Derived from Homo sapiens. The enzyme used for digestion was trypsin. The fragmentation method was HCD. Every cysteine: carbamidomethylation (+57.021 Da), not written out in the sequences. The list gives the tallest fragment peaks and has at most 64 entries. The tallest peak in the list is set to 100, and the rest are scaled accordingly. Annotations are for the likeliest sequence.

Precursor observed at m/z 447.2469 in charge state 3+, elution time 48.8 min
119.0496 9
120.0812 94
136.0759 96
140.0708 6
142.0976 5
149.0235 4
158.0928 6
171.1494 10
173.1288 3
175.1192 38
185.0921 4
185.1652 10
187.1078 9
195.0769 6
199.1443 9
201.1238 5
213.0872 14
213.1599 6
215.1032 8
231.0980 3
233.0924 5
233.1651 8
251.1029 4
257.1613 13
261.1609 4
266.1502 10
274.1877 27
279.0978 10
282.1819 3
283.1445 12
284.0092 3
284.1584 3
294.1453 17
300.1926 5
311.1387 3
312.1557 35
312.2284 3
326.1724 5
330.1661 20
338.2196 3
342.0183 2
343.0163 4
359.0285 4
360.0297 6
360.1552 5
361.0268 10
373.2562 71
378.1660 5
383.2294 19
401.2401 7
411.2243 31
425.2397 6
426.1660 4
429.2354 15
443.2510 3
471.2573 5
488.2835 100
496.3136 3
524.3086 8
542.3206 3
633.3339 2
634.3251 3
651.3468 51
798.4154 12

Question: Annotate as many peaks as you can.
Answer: 175.1192 -> y(1) +R; 274.1877 -> y(2) +V; 373.2562 -> y(3) +V; 488.2835 -> y(4) +D; 651.3468 -> y(5) +Y; 798.4154 -> y(6) +F; 231.0980 -> b(2) +ET; 330.1661 -> b(3) +V; 429.2354 -> b(4) +V; 542.3206 -> b(5) +I; 158.0928 -> y(1)-NH3; 257.1613 -> y(2)-NH3; 471.2573 -> y(4)-NH3; 633.3339 -> y(5)-H2O; 634.3251 -> y(5)-NH3; 213.0872 -> b(2)-H2O; 312.1557 -> b(3)-H2O; 411.2243 -> b(4)-H2O; 524.3086 -> b(5)-H2O; 401.2401 -> a(4); 171.1494 -> int VV-CO; 173.1288 -> int TV-CO; 185.1652 -> int VI-CO; 187.1078 -> int DV-CO; 199.1443 -> int VV; 201.1238 -> int TV; 213.1599 -> int VI; 215.1032 -> int DV; 233.1651 -> int IF-CO; 251.1029 -> int YD-CO; 261.1609 -> int IF; 279.0978 -> int YD; 282.1819 -> int TVV-H2O; 283.1445 -> int FY-CO; 300.1926 -> int TVV; 311.1387 -> int FY; 312.2284 -> int VVI; 378.1660 -> int YDV; 426.1660 -> int FYD; 120.0812 -> F immonium; 136.0759 -> Y immonium

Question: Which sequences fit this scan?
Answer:
#1 ETVVIFYDVVR [secure, 99%]

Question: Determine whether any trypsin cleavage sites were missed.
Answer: No.